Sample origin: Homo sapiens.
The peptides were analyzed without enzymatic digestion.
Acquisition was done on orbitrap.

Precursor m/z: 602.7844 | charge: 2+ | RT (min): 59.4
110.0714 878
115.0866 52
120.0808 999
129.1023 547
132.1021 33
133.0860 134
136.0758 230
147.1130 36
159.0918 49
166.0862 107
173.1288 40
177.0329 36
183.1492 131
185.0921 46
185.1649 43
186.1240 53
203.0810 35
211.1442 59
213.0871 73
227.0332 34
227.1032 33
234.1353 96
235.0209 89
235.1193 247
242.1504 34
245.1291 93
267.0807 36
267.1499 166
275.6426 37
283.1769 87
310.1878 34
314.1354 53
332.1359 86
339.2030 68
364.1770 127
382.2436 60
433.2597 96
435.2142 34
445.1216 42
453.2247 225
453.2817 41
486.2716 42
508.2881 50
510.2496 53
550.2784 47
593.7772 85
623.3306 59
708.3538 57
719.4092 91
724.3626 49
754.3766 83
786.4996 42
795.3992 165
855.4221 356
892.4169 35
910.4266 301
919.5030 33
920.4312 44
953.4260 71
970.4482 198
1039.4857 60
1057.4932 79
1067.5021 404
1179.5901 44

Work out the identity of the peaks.
immonium H = 110.07 | immonium F = 120.08 | y1 = 166.09 | internal-PD-CO = 185.09 | internal-PD = 213.09 | b2 = 235.12 | internal-PDT = 314.14 | b3-H2O = 332.14 | y3-H2O = 435.21 | y3 = 453.22 | y4 = 510.25 | p-H2O 2+ = 593.78 | y5 = 623.33 | y6 = 754.38 | y7 = 855.42 | y8-NH3 = 953.43 | y8 = 970.45 | b9 = 1039.49 | y9 = 1067.50

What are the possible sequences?
  HPDTMLGRMF | 99%

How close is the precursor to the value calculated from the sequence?
Against the calculated m/z of 602.7837, the error is +1.1 ppm.